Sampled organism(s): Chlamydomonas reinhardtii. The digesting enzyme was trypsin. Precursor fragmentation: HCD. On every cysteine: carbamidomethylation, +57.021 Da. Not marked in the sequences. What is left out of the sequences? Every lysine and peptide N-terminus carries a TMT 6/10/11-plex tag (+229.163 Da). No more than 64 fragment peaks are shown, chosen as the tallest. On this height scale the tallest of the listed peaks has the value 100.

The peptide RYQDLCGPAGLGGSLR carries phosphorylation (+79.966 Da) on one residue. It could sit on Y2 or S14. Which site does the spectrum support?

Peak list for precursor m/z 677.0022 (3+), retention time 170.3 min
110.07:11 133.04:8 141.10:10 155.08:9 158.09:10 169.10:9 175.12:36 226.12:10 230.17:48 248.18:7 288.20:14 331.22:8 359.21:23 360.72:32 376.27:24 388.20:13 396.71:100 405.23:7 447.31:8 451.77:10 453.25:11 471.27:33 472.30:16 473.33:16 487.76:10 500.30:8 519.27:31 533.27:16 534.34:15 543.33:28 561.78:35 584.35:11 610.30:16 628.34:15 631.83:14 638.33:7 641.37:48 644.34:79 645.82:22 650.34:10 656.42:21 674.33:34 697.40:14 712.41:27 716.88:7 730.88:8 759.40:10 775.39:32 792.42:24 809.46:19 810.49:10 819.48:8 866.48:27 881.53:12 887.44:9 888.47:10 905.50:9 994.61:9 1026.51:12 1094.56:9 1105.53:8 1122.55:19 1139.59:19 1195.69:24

The modification sits at S14, so the peptide is RYQDLCGPAGLGGS[+79.9663]LR. Take b4++ at 396.71, b7++ at 561.78 and b10++ at 674.33: this evidence fits S14 and not Y2.

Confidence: 0.99
Peak identities: 133.04 immonium C(cam); 141.10 internal-PA-CO; 155.08 internal-GP; 158.09 y1-NH3; 169.10 internal-PA; 175.12 y1; 226.12 internal-GPA; 230.17 tag ion; 288.20 y2; 388.20 b4-NH3++; 396.71 b4++; 405.23 y9-H3PO4++; 453.25 b5++; 471.27 y5-H3PO4; 533.27 b6++; 561.78 b7++; 584.35 y6-H3PO4; 610.30 b8++; 641.37 y7-H3PO4; 644.34 precursor-H3PO4+++; 645.82 b9++; 674.33 b10++; 712.41 y8-H3PO4; 730.88 b11++; 775.39 b4-NH3; 792.42 b4; 809.46 y9-H3PO4; 866.48 y10-H3PO4; 888.47 b5-NH3; 905.50 b5; 1026.51 y11-H3PO4; 1094.56 a7; 1105.53 b7-NH3; 1122.55 b7; 1139.59 y12-H3PO4
Probably mixed in: ELALYSAK, 2+, precursor 676.91. Ions: 376.27 y1; 447.31 y2; 472.30 b2; 534.34 y3; 543.33 b3; 656.42 b4; 697.40 y4; 810.49 y5; 819.48 b5; 881.53 y6; 994.61 y7